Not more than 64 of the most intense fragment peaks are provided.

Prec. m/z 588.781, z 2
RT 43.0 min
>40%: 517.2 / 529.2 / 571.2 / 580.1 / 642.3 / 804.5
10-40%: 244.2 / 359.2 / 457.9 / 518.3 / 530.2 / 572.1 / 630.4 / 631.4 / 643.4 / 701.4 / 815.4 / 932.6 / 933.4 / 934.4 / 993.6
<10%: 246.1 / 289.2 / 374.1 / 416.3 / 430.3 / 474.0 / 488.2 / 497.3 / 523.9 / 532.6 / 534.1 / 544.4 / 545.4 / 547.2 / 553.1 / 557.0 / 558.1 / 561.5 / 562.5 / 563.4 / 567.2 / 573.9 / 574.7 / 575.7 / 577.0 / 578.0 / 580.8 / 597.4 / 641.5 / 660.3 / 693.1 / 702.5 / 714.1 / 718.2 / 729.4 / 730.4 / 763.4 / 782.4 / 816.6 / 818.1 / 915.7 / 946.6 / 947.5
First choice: ETMNAISADPK - firm
PTMs: none
Molecular formula: C48H81N13O19S
Intensity explained: 57%
Backbone bonds with an ion: 8 of 10
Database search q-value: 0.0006
Protein: Amidohydrolase family protein (NWMN_2479, A0A0H3KJ04)
Protein's organism: Staphylococcus aureus
Measured neutral mass: 1175.547 Da
Order not fixed by the main ion series: E1-T2, P10-K11
Fragment annotation: {"y2": 244.2, "y3": 359.2, "y4": 430.3, "y5": 517.2, "y5 13C": 518.3, "b5-H2O": 529.2, "b5": 547.2, "prec-H2O^2": 580.1, "prec-NH3^2": 580.8, "y6": 630.4, "y6 13C": 631.4, "b6-H2O": 642.3, "b6-H2O 13C": 643.4, "b6": 660.3, "y7": 701.4, "y7 13C": 702.5, "b7-H2O": 729.4, "y8": 815.4, "y8 13C": 816.6, "b9": 933.4, "b9 13C": 934.4, "y9": 946.6, "y9 13C": 947.5}

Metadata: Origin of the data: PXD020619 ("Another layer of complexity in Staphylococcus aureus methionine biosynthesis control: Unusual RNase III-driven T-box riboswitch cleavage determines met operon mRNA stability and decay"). This one is from Staphylococcus aureus subsp. aureus str. Newman. The protein sample was treated with trypsin for digestion. These are CID spectra. Fragments were measured at unit resolution, so match them within 0.5 m/z.